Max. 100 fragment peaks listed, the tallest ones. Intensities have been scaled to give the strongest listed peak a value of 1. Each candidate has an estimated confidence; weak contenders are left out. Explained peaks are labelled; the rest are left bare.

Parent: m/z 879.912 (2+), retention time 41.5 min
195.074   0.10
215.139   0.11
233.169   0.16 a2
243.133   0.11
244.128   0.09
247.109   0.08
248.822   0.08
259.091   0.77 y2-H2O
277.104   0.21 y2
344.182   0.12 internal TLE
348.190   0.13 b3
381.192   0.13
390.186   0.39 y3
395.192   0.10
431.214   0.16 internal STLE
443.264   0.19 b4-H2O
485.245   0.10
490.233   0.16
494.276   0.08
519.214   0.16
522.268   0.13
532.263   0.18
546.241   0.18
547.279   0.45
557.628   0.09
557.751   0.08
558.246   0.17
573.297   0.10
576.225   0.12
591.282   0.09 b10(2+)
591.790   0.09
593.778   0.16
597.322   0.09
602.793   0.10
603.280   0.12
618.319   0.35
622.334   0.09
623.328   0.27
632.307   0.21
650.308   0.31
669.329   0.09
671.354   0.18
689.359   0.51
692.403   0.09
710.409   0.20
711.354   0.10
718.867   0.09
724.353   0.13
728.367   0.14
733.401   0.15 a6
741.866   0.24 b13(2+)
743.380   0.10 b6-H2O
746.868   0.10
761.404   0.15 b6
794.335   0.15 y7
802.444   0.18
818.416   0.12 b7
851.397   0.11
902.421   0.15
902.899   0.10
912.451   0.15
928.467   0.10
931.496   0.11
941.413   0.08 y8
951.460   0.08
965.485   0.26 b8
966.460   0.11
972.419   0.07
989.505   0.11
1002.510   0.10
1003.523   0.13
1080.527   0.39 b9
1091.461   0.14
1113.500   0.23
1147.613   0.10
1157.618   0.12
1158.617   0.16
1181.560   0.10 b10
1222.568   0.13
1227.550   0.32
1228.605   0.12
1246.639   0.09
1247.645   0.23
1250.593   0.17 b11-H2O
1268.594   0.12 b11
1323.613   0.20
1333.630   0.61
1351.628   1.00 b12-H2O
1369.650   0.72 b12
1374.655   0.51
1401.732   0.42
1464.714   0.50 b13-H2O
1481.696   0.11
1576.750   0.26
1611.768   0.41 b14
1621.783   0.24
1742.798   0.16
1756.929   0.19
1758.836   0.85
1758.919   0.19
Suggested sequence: FLSLYHGFDTSTLEE (confidence 0.99)
Mods: none; Explained intensity: 34%; Bond coverage: 10 of 14; Species: Caulobacter vibrioides; Observed mass: 1757.809 Da; Residues whose order the peaks leave open: F1-S3, L4-H6

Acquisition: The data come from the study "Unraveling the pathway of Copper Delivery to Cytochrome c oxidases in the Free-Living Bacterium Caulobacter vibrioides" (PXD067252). Material from Caulobacter vibrioides NA1000 was analysed. Conditions of this sample: strain: NA1000; material: whole cells. Proteolysis: trypsin. Tandem mass spectra were obtained on timsTOF Pro.